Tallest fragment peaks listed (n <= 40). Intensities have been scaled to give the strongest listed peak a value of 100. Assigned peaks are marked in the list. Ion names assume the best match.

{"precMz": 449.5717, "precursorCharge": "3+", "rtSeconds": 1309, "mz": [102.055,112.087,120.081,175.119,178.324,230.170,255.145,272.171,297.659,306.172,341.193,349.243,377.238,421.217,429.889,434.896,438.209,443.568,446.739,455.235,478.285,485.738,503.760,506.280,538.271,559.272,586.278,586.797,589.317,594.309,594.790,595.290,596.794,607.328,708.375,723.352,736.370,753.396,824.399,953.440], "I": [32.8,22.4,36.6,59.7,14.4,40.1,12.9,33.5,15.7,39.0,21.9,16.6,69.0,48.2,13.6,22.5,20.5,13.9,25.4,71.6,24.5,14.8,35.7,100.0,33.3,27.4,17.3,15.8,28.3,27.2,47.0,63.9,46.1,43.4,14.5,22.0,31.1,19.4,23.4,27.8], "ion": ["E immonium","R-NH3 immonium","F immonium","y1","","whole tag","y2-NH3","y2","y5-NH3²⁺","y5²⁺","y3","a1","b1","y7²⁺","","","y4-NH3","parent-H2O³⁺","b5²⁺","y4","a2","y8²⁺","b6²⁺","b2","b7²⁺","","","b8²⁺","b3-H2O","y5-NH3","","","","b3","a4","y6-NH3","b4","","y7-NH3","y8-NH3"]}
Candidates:
#1 (+229.16)-FETERNS(-18.01)PR, 90%
Error: -0.7 ppm | Intensity explained: 79% | Bond coverage: 8 of 8 | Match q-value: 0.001 | Protein match: Isoform 5 of LIM domain-binding protein 3 (Ldb3, Q9JKS4-5) | Residues: 299-307 | Measured neutral mass: 1345.693 Da | Stretches of unproven order: none

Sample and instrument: This sample is of Mus musculus origin. Recorded for this sample: strain: C57BL/6J; material: quadriceps muscle; extract: TiO2 phosphopeptide enrichment (acetyl-lysine flow-through); sex: female; mixed groups: young, aged, aged + Corylin, pooled reference. The proteins underwent trypsin digestion. MS used: Orbitrap Fusion Lumos.